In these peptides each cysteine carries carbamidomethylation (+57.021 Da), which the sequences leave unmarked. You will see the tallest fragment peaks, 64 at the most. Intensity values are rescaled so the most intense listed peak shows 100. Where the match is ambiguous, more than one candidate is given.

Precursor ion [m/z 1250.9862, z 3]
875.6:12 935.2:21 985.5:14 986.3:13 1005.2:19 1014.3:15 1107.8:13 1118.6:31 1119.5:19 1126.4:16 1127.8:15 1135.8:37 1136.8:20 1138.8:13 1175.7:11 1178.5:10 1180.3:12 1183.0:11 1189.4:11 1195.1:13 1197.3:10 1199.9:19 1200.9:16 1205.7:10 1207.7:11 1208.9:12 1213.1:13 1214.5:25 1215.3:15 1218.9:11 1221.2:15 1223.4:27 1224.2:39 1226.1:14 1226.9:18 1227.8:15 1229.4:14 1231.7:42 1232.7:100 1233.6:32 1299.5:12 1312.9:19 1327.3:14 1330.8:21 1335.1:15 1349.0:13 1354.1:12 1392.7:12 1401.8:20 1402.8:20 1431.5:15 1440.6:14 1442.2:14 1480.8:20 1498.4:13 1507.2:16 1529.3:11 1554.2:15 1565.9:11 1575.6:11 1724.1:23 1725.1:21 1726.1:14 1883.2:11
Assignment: LATSCAPAVLAALLQGWGTPAEAVAVLDQSEELIER via the M+1 peak (likely)
Ion assignments:
y7: 875.6
y17++: 935.2
y18++ or y8-H2O: 985.5
y19++: 1014.3
y9: 1118.6
y9 isotope: 1119.5
y21++: 1135.8
y22++: 1199.9
y10: 1231.7
y24++: 1312.9
y11: 1330.8
y12: 1401.8
y12 isotope: 1402.8
y27++: 1440.6
b15 or y28-H2O++: 1480.8
b17 or b34++: 1724.1

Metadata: The sample derives from Chlamydomonas reinhardtii. Sample details: run type: fraction series; strain: UTEX 2337 (cell wall-less); material: whole cells; extract: nuclear extract (CelLytic PN kit); method: size exclusion fractionation (BioSep-SEC-s4000), Orbitrap Fusion; fraction: 27. Enzyme used for proteolysis: trypsin. Low-resolution MS/MS; allow 0.5 m/z on fragment masses.